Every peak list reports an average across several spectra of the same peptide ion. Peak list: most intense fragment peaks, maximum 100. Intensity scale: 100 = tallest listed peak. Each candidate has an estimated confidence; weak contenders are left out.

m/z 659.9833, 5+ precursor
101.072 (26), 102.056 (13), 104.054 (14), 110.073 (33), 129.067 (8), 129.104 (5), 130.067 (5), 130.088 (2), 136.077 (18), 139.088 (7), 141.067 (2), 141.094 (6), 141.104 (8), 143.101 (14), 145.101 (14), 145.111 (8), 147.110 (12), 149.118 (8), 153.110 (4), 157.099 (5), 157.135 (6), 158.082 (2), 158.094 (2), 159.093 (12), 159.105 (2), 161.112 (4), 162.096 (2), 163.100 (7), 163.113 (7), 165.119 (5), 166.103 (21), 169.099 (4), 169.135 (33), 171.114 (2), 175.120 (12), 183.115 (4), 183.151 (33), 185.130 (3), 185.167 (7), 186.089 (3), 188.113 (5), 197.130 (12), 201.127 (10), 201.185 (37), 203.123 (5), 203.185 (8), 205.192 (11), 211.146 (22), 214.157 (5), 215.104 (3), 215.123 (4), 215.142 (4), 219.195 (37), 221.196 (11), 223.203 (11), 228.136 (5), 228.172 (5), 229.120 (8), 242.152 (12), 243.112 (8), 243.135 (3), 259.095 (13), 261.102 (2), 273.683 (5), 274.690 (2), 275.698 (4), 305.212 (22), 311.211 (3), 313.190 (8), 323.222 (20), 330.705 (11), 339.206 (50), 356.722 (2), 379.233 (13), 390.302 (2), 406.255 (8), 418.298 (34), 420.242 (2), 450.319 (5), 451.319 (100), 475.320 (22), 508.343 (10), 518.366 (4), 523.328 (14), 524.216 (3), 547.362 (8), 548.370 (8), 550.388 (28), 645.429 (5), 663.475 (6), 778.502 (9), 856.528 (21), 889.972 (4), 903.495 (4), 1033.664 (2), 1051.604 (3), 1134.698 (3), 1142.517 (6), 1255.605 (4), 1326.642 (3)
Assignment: (+304.21)-LGANPVPLQLAIGAEEHFTGVVDLVK(+304.21)
Confidence in the match: good
Alternative assignments: none in contention
Modifications: an iTRAQ 8-plex tag on the N-terminus and an iTRAQ 8-plex tag on K26; Molecular formula: C137[13C]14H247N37[15N]2O42; Explained intensity: 39%; Backbone bonds with an ion: 10 of 25; From protein: Elongation factor G (fusA, P0A6M8); Taxon: Escherichia coli
Fragment annotation: y1 451.319, internal PLQ 339.206, b1 418.298, imm. H 110.073, y2 550.388, imm. Q 101.072, cleaved tag 305.212, b2 475.320, b6 856.528, internal PLQLA 523.328, imm. E 102.056, internal AIG 242.152, y4 778.502, internal QLA 313.190, internal GAN 243.112, y3 663.475, y2++ 275.698, a3 518.366, y8 1134.698, y17++ 1051.604, a1 390.302, y7 1033.664

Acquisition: The sample analysed here came from Escherichia coli. Peptides were fragmented with HCD.